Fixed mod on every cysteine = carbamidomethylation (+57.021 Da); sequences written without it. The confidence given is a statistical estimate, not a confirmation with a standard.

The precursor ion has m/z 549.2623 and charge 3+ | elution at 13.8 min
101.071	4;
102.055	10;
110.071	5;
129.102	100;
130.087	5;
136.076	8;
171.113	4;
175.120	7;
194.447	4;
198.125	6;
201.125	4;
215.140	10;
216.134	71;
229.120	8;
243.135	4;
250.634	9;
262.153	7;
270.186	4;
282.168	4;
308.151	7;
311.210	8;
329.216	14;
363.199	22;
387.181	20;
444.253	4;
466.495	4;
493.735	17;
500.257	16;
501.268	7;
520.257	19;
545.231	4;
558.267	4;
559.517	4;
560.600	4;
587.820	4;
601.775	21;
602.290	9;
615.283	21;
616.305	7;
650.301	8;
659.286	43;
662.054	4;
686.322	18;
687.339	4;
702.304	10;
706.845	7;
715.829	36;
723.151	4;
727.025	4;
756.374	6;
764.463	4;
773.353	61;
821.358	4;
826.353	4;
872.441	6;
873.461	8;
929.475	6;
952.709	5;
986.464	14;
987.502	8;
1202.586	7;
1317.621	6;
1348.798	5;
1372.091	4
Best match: SKIDSEGGVSAN[Deamidated]HTSR (0.99)
Mods: deamidation on N12; Formula: C65H108N22O28; Monoisotopic mass: 1644.7703 Da; Explained intensity: 61%; Bond coverage: 13 of 15; From protein: Peroxisomal multifunctional enzyme type 2 (HSD17B4, P51659); Protein positions: 300-315; Species: Homo sapiens; Measured neutral mass: 1644.765 Da; Order not shown by the fragments: G7-V9
Fragment matches: 216.134 [b2], 773.353 [y7], 659.286 [y13^2], 715.829 [y14^2], 363.199 [y3], 615.283 [y5], 601.775 [y12^2], 387.181 [y7^2], 520.257 [y15^3], 686.322 [y6], 493.735 [y10^2], 500.257 [y4], 986.464 [y10], 329.216 [b3], 102.055 [E immonium], 250.634 [y4^2], 229.120 [int(ID)], 311.210 [b3-H2O], 262.153 [y2], 175.120 [y1], 308.151 [y5^2], 198.125 [b2-H2O], 110.071 [H immonium], 444.253 [b4], 558.267 [y11^2], 201.125 [int(ID-CO)]

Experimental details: Sample species: Homo sapiens. Ion dissociation was performed by HCD.